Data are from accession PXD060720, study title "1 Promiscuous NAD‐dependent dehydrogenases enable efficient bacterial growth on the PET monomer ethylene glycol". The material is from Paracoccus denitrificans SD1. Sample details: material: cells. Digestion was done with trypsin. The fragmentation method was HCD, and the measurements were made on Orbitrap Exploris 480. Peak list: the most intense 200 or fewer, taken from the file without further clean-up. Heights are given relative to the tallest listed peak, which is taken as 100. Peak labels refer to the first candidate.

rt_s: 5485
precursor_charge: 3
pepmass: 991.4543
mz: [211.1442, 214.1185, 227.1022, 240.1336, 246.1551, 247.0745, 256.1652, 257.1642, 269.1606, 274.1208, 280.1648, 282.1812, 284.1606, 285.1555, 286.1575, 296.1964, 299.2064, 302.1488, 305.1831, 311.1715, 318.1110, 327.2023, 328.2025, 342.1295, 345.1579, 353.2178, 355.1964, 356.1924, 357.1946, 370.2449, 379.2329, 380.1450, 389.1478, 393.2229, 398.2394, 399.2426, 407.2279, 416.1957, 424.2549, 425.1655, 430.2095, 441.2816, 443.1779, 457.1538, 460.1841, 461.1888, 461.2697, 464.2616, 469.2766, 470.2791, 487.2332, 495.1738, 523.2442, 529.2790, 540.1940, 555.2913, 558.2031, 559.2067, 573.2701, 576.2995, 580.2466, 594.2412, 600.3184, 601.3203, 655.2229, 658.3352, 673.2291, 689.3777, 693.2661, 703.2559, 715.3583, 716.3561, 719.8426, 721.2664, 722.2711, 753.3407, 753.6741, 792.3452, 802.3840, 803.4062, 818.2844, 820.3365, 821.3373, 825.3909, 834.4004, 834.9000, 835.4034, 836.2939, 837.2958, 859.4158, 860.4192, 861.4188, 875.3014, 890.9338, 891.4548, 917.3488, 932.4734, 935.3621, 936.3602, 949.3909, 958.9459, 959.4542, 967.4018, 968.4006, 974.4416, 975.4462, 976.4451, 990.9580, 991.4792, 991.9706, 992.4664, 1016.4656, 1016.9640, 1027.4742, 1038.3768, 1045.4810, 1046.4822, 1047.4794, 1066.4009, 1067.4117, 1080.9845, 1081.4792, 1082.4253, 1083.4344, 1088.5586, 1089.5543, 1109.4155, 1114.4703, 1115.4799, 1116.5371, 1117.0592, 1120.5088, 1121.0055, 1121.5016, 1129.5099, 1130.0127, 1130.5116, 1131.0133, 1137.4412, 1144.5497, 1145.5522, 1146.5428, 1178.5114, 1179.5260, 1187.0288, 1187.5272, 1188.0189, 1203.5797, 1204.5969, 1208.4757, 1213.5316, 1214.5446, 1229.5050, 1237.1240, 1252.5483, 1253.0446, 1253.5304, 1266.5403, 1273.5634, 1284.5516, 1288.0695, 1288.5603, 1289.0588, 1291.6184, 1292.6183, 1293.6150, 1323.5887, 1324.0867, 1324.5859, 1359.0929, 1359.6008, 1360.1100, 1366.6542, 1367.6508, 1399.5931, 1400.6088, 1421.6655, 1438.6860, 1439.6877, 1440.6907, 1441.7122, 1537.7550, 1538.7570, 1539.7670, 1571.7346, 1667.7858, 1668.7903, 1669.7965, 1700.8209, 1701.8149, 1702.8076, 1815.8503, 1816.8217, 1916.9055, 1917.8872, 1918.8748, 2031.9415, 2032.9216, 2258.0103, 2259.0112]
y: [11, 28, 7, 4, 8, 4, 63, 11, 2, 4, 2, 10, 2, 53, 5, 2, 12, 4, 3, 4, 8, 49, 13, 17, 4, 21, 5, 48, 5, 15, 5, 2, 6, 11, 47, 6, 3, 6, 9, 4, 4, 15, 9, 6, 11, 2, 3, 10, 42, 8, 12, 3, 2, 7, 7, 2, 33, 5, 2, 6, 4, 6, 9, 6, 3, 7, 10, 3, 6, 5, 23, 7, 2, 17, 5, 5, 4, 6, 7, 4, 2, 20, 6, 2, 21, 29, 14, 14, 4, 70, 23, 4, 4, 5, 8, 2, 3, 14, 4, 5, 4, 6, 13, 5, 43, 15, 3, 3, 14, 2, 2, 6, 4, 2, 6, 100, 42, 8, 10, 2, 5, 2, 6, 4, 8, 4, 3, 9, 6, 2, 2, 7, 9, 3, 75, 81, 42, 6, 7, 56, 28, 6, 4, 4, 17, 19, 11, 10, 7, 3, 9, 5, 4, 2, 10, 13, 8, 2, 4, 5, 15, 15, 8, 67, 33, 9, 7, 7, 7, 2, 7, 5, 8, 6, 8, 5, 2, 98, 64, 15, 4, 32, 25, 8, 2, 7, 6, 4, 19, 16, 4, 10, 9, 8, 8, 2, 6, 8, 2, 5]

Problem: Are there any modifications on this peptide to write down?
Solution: Nope.

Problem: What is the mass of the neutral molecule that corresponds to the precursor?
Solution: The calculation (m/z − 1.00728) × 3 returns 2971.341 Da.

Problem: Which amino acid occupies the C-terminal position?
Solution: The residue is arginine (R).

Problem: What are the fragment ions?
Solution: 246.1551 [y(2)], 393.2229 [y(3)], 464.2616 [y(4)], 658.3352 [y(6)], 802.3840 [y(8)], 859.4158 [y(9)], 430.2095 [y(9)++], 974.4416 [y(10)], 1045.4810 [y(11)], 523.2442 [y(11)++], 1144.5497 [y(12)], 1291.6184 [y(13)], 1438.6860 [y(14)], 719.8426 [y(14)++], 1537.7550 [y(15)], 1700.8209 [y(16)], 1815.8503 [y(17)], 1916.9055 [y(18)], 958.9459 [y(18)++], 2031.9415 [y(19)], 1016.4656 [y(19)++], 1080.9845 [y(20)++], 1129.5099 [y(21)++], 1187.0288 [y(22)++], 1252.5483 [y(23)++], 1288.0695 [y(24)++], 1323.5887 [y(25)++], 1359.0929 [y(26)++], 256.1652 [b(3)], 327.2023 [b(4)], 398.2394 [b(5)], 469.2766 [b(6)], 600.3184 [b(7)], 2258.0103 [b(22)], 1027.4742 [y(11)-H2O], 1421.6655 [y(14)-NH3], 1120.5088 [y(21)-H2O++], 1178.5114 [y(22)-NH3++], 299.2064 [a(4)], 370.2449 [a(5)], 441.2816 [a(6)], 214.1185 [int AAA], 227.1022 [int PE], 247.0745 [int MD], 274.1208 [int AAM], 318.1110 [int AMD], 342.1295 [int DPE], 345.1579 [int AAAM], 380.1450 [int TDY], 389.1478 [int AAMD], 443.1779 [int PEDT], 457.1538 [int DPED], 495.1738 [int DTDY], 558.2031 [int PEDTD], 721.2664 [int PEDTDY], 328.2025 [b(4) iso1], 399.2426 [b(5) iso1], 470.2791 [b(6) iso1], 559.2067 [int PEDTD iso1], 601.3203 [b(7) iso1], 722.2711 [int PEDTDY iso1], 860.4192 [y(9) iso1], 861.4188 [y(9) iso2], 959.4542 [y(18)++ iso1], 975.4462 [y(10) iso1], 976.4451 [y(10) iso2], 1016.9640 [y(19)++ iso1], 1046.4822 [y(11) iso1], 1047.4794 [y(11) iso2], 1081.4792 [y(20)++ iso1], 1121.0055 [y(21)-H2O++ iso1], 1121.5016 [y(21)-H2O++ iso2], 1130.0127 [y(21)++ iso1], 1130.5116 [y(21)++ iso2], 1131.0133 [y(21)++ iso3], 1145.5522 [y(12) iso1], 1187.5272 [y(22)++ iso1], 1188.0189 [y(22)++ iso2], 1253.0446 [y(23)++ iso1], 1288.5603 [y(24)++ iso1], 1289.0588 [y(24)++ iso2], 1292.6183 [y(13) iso1], 1293.6150 [y(13) iso2], 1324.0867 [y(25)++ iso1], 1324.5859 [y(25)++ iso2], 1439.6877 [y(14) iso1], 1440.6907 [y(14) iso2], 1538.7570 [y(15) iso1], 1539.7670 [y(15) iso2], 1701.8149 [y(16) iso1], 1702.8076 [y(16) iso2], 2259.0112 [b(22) iso1]

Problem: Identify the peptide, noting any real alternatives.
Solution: AAIAAAMDPEDTDYVFFVADGSGGHAFAR
Assignment confidence: 99%
Alternative assignments: nothing close

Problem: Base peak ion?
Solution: That peak, m/z 1045.4810, is y(11): the last 11 residues (ADGSGGHAFAR), charge 1+.

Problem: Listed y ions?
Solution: y2, y3, y4, y6, y8, y9, y10, y11, y12, y13, y14, y15, y16, y17, y18, y19, y20, y21, y22, y23, y24, y25 and y26.

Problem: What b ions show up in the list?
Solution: b3, b4, b5, b6, b7 and b22.

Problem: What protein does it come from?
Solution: Endolytic murein transglycosylase (mltG, A1B643), residues 335 to 363.